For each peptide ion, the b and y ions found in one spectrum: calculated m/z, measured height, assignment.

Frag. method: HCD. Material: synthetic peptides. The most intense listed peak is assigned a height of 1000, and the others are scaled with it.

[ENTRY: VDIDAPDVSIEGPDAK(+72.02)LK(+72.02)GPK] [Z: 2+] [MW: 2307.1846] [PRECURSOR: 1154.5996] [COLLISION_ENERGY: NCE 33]
#	m/z	Intensity	annotation
1	147.113	36	y1
2	215.103	66	b2
3	244.166	52	y2
4	301.187	42	y3
5	443.214	45	b4
6	501.303	91	y4
7	514.251	64	b5
8	614.387	88	y5
9	885.540	93	y7
10	1097.620	119	y9
11	1154.558	1000	b11
12	1283.684	169	y11
13	1396.768	82	y12
14	1483.800	220	y13
15	1794.948	90	y16

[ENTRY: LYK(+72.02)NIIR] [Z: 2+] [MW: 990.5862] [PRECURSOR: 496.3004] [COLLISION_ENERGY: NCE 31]
#	m/z	Intensity	annotation
1	175.119	327	y1
2	277.155	125	b2
3	288.203	160	y2
4	358.227	130	y5^2+
5	401.287	74	y3
6	409.245	16	b6^2+
7	439.758	216	y6^2+
8	477.271	75	b3
9	515.330	571	y4
10	591.314	31	b4
11	704.398	15	b5
12	715.446	1000	y5
13	817.482	9	b6
14	878.509	445	y6

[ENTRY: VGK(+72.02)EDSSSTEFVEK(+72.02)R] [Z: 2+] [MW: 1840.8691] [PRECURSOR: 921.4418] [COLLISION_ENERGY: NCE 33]
#	m/z	Intensity	annotation
1	157.097	81	b2
2	175.119	570	y1
3	357.213	916	b3
4	375.235	510	y2
5	486.256	256	b4
6	504.278	562	y3
7	603.346	261	y4
8	750.414	511	y5
9	879.457	307	y6
10	980.505	363	y7
11	1067.537	677	y8
12	1154.569	741	y9
13	1241.601	861	y10
14	1356.628	1000	y11
15	1467.649	138	b13
16	1485.670	729	y12

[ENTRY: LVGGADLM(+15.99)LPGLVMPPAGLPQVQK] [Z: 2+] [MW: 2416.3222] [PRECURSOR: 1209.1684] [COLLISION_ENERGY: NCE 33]
#	m/z	Intensity	annotation
1	147.113	147	y1
2	213.160	105	b2
3	327.203	205	b4
4	374.240	119	y3
5	599.351	862	y5
6	626.351	100	b7
7	712.435	98	y6
8	769.457	121	y7
9	773.386	163	b8
10	886.470	83	b9
11	1034.599	1000	y10
12	1165.640	240	y11
13	1531.866	252	y15

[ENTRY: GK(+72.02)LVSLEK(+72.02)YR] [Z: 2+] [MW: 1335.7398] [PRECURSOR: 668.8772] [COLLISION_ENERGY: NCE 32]
#	m/z	Intensity	annotation
1	175.119	206	y1
2	258.145	1000	b2
3	338.182	62	y2
4	371.229	394	b3
5	434.232	28	y6^2+
6	470.297	54	b4
7	538.298	102	y3
8	557.329	17	b5
9	667.341	145	y4
10	780.425	129	y5
11	867.457	618	y6
12	966.525	405	y7
13	1079.609	406	y8

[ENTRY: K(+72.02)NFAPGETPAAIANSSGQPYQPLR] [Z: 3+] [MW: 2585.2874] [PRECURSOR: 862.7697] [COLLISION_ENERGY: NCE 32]
#	m/z	Intensity	annotation
1	175.119	1000	y1
2	257.161	89	y4^2+
3	288.203	85	y2
4	315.166	647	b2
5	344.177	42	b6^2+
6	385.256	773	y3
7	387.219	82	y6^2+
8	451.248	20	y7^2+
9	462.235	568	b3
10	507.748	68	b9^2+
11	513.314	225	y4
12	533.272	214	b4
13	659.331	92	y12^2+
14	676.378	66	y5
15	727.867	33	b14^2+
16	773.430	508	y6
17	814.899	42	b16^2+
18	816.389	163	b7
19	835.436	130	y16^2+
20	917.436	262	b8
21	958.510	56	y8
22	1014.489	71	b9
23	1027.519	74	y20^2+
24	1045.542	662	y9
25	1101.527	110	b21^2+
26	1132.575	213	y10
27	1156.563	110	b11
28	1206.595	13	b23^2+
29	1246.617	305	y11

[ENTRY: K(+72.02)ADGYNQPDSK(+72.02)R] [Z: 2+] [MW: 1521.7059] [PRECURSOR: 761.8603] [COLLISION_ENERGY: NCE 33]
#	m/z	Intensity	annotation
1	175.119	137	y1
2	272.160	201	b2
3	375.235	46	y2
4	387.187	223	b3
5	444.209	75	b4
6	462.267	337	y3
7	577.294	70	y4
8	607.272	41	b5
9	674.347	1000	y5
10	721.315	52	b6
11	802.405	193	y6
12	849.374	44	b7
13	916.448	457	y7
14	1079.512	155	y8
15	1136.533	414	y9
16	1251.560	628	y10
17	1322.597	246	y11

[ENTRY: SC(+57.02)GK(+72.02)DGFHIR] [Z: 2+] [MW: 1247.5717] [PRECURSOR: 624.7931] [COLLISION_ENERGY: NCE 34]
#	m/z	Intensity	annotation
1	175.119	208	y1
2	288.203	163	y2
3	305.091	236	b3
4	372.693	6	y6^2+
5	425.262	210	y3
6	472.751	45	y7^2+
7	501.262	93	y8^2+
8	572.330	61	y4
9	629.352	559	y5
10	677.256	19	b6
11	744.379	603	y6
12	944.495	179	y7
13	1001.516	1000	y8

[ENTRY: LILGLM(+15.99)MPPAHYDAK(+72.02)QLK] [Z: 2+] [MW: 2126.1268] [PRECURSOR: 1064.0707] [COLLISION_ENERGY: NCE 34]
#	m/z	Intensity	annotation
1	147.113	373	y1
2	227.175	425	b2
3	260.197	301	y2
4	340.259	102	b3
5	397.281	236	b4
6	659.409	226	y5
7	670.354	370	y11^2+
8	937.499	177	y7
9	1074.558	212	y8
10	1145.595	113	y9
11	1242.648	291	y10
12	1339.700	1000	y11
13	1470.741	153	y12